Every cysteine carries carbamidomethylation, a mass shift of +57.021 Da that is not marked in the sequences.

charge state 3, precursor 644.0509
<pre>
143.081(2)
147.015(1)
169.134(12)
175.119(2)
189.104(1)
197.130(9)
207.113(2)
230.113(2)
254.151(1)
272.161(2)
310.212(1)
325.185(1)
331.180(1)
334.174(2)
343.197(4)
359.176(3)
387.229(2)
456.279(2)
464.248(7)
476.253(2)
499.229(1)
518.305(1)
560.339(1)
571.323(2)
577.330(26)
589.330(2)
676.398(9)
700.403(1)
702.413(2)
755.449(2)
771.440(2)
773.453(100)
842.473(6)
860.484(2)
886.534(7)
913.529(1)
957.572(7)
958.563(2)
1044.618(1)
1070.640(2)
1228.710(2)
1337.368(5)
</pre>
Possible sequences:
#1 AASFVLLSALAIPVISTTR (secure, 99%)
Formula: C89H152N22O25
Source protein: Eukaryotic translation initiation factor 3 subunit A (TIF32, A0A2J8DT56)
Position in protein: 342-360
Protein's organism: Verticillium dahliae
Neutral mass: 1929.131 Da
Residues whose order the peaks leave open: F4-V5, S8-A9, S16-T18
Fragment matches: b2 143.081, int. PV-CO 169.134, y1 175.119, int. PV 197.130, b3 230.113, int. LSA-H2O 254.151, int. LSA 272.161, int. IPV 310.212, int. SFV 334.174, int. SALA 343.197, b4-H2O 359.176, y7^2 387.229, y4 464.248, b5 476.253, b6-H2O 571.323, y5 577.330, b6 589.330, y6 676.398, b7 702.413, y7-H2O 755.449, b8-H2O 771.440, y7 773.453, b9-H2O 842.473, b9 860.484, y8 886.534, y9 957.572, b11 1044.618, y10 1070.640, y12 1228.710

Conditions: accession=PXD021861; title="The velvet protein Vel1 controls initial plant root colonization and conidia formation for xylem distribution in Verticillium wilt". The biological source of the sample is Verticillium dahliae JR2. The sample: strain: JR2; material: mycelium; medium: potato dextrose medium; time: 72 h growth; extract: GFP-Trap affinity pull-down. Peptides were generated by digestion with trypsin. Instrument used: Q Exactive HF. Processing: isotope clusters collapsed and converted to charge 1; other peaks left as measured.